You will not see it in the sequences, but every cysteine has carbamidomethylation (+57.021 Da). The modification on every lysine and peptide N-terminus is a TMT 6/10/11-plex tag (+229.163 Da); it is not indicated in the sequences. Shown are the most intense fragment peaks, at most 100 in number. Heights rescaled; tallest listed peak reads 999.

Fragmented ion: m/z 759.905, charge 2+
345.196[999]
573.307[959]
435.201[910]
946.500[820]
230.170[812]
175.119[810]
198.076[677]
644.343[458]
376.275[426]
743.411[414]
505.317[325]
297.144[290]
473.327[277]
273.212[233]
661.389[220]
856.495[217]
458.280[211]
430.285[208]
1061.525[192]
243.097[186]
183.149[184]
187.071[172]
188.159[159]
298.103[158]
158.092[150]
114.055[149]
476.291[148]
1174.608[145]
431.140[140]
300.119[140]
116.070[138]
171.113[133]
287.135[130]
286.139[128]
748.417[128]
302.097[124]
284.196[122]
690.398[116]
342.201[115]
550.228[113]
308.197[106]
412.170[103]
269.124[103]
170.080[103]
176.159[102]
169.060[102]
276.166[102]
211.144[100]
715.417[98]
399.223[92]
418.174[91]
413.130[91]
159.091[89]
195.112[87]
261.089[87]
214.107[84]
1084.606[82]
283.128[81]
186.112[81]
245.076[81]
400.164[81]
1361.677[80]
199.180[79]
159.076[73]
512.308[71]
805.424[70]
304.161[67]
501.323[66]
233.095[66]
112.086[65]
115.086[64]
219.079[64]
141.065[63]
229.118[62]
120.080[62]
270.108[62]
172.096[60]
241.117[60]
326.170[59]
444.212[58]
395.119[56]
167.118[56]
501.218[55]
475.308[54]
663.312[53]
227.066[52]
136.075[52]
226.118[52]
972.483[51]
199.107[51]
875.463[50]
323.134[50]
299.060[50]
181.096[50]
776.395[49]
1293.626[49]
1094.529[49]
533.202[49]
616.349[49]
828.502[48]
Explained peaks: 175.119: y1; 304.161: y2; 435.201: y3; 550.228: y4; 663.312: y5; 776.395: y6; 875.463: y7; 946.500: y8; 1061.525: y9; 1174.608: y10; 345.196: b1; 458.280: b2; 573.307: b3; 644.343: b4; 743.411: b5; 856.495: b6; 1084.606: b8; 158.092: y1-17; 287.135: y2-17; 418.174: y3-17; 533.202: y4-17; 430.285: a2; 616.349: a4; 715.417: a5; 828.502: a6; 159.076: internal-N(deam)A-28; 171.113: internal-AV; 187.071: internal-N(deam)A; 229.118: internal-IN(deam); 233.095: internal-ME-28; 261.089: internal-ME; 284.196: internal-AVL; 286.139: internal-N(deam)AV; 342.201: internal-LID; 399.223: internal-IN(deam)AV; 112.086: imm. R-17; 230.170: intact tag
Leading candidate: DIN(deam)AVLIDMER - 0.99
PTMs: deamidation on N3
Elemental formula: C62[13C]4H112N15[15N]O22S
Theoretical neutral mass: 1517.7962 Da
Matched intensity: 56%
From protein: Double-stranded RNA-specific adenosine deaminase (ADAR, P55265)
Position in protein: 329-339
Protein's organism: Homo sapiens

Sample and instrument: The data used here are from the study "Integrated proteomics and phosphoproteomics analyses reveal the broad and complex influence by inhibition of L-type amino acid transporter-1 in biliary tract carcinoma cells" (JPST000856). The sample was sourced from Homo sapiens. The sample: strain: KKU-213; material: biliary tract cancer cells; extract: whole proteome. For digestion, trypsin was used. Instrument = Q Exactive.